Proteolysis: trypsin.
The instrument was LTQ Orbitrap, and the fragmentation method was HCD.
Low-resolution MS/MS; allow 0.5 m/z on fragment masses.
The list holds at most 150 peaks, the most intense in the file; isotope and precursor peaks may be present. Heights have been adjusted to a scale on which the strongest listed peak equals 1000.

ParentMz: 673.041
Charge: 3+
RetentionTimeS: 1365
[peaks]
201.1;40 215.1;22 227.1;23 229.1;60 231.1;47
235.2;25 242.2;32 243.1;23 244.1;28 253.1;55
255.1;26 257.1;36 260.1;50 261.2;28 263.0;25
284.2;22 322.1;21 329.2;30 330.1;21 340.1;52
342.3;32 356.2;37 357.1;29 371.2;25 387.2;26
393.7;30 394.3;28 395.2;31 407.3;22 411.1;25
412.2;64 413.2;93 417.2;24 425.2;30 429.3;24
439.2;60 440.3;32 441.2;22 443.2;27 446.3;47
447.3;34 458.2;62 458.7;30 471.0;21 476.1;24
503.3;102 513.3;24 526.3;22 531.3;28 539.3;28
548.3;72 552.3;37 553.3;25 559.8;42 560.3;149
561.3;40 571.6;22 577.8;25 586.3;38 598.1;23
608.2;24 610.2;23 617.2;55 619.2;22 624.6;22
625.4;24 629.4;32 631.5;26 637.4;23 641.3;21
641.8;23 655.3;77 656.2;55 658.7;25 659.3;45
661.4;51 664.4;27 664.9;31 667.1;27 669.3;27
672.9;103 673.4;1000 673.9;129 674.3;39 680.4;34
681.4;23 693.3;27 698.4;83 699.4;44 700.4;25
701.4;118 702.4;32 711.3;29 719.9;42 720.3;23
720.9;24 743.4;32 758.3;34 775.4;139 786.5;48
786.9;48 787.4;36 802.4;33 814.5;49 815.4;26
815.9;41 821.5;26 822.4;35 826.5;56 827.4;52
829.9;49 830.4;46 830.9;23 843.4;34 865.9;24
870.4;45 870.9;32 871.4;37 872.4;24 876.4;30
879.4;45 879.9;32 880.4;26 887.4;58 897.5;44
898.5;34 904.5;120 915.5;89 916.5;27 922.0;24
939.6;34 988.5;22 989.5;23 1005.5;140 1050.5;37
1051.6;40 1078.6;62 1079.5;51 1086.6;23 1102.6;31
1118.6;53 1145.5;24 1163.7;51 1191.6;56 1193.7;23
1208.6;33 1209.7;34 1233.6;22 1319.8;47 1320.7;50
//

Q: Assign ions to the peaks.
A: y2 +LK 260.1; y4 +SV 446.3; y5 +D 561.3; y6 +H 698.4; y7 +K 826.5; y8 +L 939.6; y9 +Y 1102.6; y11++ +IT 659.3; b6 701.4; b7 +I 814.5; b8 +T 915.5; b9 +Y 1078.6; b10 +L 1191.6; b11 +K 1319.8; b13++ +HD 786.5; b14++ +S 829.9; b15++ +V 879.4; y2-H2O 242.2; y4-NH3 429.3; b3-H2O 284.2; b8-H2O 897.5; y6 13C 699.4; b6 13C 702.4; b7 13C 815.4; b8 13C 916.5; b9 13C 1079.5

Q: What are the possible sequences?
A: STIRENITYLKHDSVLK
Match probability: 99%